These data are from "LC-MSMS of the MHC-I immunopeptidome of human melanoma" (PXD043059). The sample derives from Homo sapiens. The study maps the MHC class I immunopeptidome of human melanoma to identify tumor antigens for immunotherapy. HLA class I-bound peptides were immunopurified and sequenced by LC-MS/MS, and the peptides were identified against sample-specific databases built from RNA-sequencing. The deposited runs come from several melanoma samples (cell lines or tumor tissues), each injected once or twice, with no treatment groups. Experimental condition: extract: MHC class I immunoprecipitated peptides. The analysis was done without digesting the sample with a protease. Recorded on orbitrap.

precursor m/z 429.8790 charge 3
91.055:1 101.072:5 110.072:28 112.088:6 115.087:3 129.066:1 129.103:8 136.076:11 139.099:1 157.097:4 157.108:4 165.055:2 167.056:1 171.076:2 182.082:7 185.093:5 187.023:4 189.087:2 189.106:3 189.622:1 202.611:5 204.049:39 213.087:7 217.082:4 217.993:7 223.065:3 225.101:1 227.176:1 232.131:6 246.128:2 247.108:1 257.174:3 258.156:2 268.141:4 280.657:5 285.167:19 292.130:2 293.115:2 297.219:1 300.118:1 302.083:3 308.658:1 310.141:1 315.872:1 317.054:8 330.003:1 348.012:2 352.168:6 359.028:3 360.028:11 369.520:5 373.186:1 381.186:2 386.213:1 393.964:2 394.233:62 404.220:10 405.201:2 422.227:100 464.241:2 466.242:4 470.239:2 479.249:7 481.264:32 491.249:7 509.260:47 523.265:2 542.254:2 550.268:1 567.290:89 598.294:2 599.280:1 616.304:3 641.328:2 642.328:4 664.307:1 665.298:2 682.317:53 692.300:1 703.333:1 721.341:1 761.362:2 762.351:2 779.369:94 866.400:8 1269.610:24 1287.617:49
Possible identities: {"RQHSPDTRQY": "very strong"}
Formula: C53H82N20O18
Monoisotopic mass: 1286.6116 Da
Precursor mass error: +2.8 ppm
Intensity explained: 79%
Cleavages seen: 8 of 9
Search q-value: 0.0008
Protein's organism: Homo sapiens
Residues whose order the peaks leave open: R1-Q2
Assignments: 101.072 -> Imm-Q, 110.072 -> Imm-H, 112.088 -> Imm-R-17, 136.076 -> Imm-Y, 157.097 -> internal-SP-28, 182.082 -> y1, 185.093 -> internal-SP, 189.087 -> internal-DT-28, 202.611 -> b3-18(2+), 213.087 -> internal-PD, 217.082 -> internal-DT, 246.128 -> b4-18(2+), 257.174 -> a2, 258.156 -> internal-TR, 268.141 -> b2-17, 285.167 -> b2, 292.130 -> y2-18, 293.115 -> y2-17, 300.118 -> internal-SPD, 310.141 -> y2, 352.168 -> b6-18(2+), 373.186 -> internal-DTR, 381.186 -> y6-18(2+), 386.213 -> internal-TRQ, 394.233 -> a3, 404.220 -> b3-18, 405.201 -> b3-17, 422.227 -> b3, 466.242 -> y3, 470.239 -> internal-PDTR, 481.264 -> a4, 491.249 -> b4-18, 509.260 -> b4, 550.268 -> y4-17, 567.290 -> y4, 598.294 -> internal-PDTRQ, 664.307 -> y5-18, 682.317 -> y5, 703.333 -> b6-18, 721.341 -> b6, 761.362 -> y6-18, 762.351 -> y6-17, 779.369 -> y6, 866.400 -> y7, 1287.617 -> parent